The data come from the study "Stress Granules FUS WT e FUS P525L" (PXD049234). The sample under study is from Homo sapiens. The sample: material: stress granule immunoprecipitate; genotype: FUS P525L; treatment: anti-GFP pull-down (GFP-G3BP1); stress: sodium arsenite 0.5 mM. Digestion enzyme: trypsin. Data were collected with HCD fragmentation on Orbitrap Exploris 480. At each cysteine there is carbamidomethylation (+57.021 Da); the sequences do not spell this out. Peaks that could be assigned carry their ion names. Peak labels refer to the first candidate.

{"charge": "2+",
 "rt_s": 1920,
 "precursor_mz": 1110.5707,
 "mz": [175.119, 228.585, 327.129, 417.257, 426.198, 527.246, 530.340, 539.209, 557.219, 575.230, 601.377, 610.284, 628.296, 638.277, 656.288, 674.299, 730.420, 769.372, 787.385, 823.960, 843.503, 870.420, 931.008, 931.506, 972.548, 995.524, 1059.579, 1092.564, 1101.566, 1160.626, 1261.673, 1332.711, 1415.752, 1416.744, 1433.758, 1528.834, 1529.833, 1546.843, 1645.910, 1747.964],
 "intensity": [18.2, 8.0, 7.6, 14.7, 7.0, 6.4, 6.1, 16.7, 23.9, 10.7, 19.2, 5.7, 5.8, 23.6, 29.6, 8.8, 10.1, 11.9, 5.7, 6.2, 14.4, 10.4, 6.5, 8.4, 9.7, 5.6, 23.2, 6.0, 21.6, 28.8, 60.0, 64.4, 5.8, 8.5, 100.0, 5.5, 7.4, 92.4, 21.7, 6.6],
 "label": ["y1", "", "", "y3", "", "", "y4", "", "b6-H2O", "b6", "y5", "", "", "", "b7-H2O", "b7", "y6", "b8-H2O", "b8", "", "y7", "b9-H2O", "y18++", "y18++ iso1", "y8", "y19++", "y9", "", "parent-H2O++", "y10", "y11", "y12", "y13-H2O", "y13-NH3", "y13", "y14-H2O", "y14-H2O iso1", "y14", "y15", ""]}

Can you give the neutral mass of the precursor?
It is 2219.127 Da, since (m/z − 1.00728) × 2 gives that value.

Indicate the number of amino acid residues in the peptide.
Number of residues: 21.

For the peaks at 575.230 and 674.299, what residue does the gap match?
The observed gap, 99.069, agrees with the residue mass of valine (V), 99.068.

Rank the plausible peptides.
#1 ETEGGTVLTATTSELEAINKR (99%)

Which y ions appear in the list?
y1, y3, y4, y5, y6, y7, y8, y9, y10, y11, y12, y13, y14, y15, y18 and y19.